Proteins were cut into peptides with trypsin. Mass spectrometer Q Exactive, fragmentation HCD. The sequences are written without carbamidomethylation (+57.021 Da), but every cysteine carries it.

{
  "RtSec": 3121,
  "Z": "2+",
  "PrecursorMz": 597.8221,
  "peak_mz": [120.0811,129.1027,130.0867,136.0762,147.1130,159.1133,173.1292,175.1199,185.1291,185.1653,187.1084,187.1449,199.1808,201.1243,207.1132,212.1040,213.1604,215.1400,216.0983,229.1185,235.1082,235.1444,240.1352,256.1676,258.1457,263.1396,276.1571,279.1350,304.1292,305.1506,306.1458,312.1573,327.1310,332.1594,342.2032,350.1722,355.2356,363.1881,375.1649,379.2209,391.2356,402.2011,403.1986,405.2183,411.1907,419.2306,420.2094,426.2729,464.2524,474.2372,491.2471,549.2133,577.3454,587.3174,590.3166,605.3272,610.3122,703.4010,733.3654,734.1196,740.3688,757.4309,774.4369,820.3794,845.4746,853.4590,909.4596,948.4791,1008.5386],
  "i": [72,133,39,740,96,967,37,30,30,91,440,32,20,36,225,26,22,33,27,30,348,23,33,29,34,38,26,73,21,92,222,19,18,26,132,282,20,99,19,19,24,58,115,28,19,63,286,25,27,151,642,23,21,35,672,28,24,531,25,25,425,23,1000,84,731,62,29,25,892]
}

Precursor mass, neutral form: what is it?
A neutral mass of 1193.630 Da follows from (m/z − 1.00728) × 2.

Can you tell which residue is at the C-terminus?
K (lysine).

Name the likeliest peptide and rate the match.
SVYAALVAGSEK
Confidence in the match: 0.99

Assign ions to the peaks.
- 774.4369: y8
- 159.1133: a2
- 1008.5386: y10
- 136.0762: imm(Y)
- 845.4746: y9
- 590.3166: y6
- 491.2471: y5
- 703.4010: y7
- 187.1084: b2
- 235.1082: int. YA
- 420.2094: y4
- 350.1722: b3
- 207.1132: int. YA-CO
- 306.1458: int. YAA
- 474.2372: b5-H2O
- 129.1027: y1-H2O
- 403.1986: b4-H2O
- 363.1881: y3
- 147.1130: y1
- 185.1653: int. LV-CO
- 419.2306: int. YAAL
- 402.2011: y4-H2O
- 130.0867: y1-NH3
- 263.1396: int. VY
- 587.3174: b6-H2O
- 258.1457: y2-H2O
- 185.1291: int. AL
- 256.1676: int. AAL
- 605.3272: b6
- 216.0983: int. AGS
- 332.1594: b3-H2O
- 276.1571: y2
- 235.1444: int. VY-CO
- 757.4309: b8-H2O
- 213.1604: int. LV
- 355.2356: int. AALV

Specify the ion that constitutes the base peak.
m/z 774.4369 is assigned as y8, that is, the last 8 residues (ALVAGSEK), charge 1+.

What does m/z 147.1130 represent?
The identity of the m/z 147.1130 peak is y1: the last residue (K), charge 1+.